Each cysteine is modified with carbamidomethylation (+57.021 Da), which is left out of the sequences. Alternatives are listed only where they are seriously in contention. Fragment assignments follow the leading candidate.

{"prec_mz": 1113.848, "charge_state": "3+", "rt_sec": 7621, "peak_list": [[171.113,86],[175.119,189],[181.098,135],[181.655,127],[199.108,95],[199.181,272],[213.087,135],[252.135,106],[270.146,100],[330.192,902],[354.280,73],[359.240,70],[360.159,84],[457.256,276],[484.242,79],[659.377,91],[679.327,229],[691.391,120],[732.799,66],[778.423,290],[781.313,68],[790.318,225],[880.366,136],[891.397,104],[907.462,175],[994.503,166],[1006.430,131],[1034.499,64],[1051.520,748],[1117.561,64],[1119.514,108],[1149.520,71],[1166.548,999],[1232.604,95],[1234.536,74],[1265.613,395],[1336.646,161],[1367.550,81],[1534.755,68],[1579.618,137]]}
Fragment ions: 1166.548 -> y11 | 1051.520 -> y10 | 1265.613 -> y12 | 778.423 -> y7 | 199.181 -> a2 | 175.119 -> y1 | 907.462 -> y8 | 994.503 -> y9 | 1336.646 -> y13 | 213.087 -> int PD | 181.098 -> int PT-H2O | 691.391 -> y6 | 252.135 -> int PTA-H2O | 270.146 -> int PTA | 1232.604 -> b10 | 199.108 -> int PT | 171.113 -> int AV | 360.159 -> int PDF | 484.242 -> int PTAVD | 1149.520 -> y11-NH3 | 359.240 -> y3 | 1534.755 -> y15 | 1034.499 -> y10-NH3 | 1117.561 -> b9
Rank 1: LLPDFYRPDDLDDDDPTAVDGSESFNAALR
Posterior probability: 90%
Formula: C145H215N37O54 | Calculated monoisotopic mass: 3338.5215 Da | Explained intensity: 63% | Cleavages seen: 13 of 29 | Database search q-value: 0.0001 | Source protein: Oxidative stress regulator AosR (aosR, P9WM25)

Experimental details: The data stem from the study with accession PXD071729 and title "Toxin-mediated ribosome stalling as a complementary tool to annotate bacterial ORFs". Source organism: Mycobacterium tuberculosis H37Rv. The proteins were cleaved with trypsin. These spectra were measured on Orbitrap Eclipse.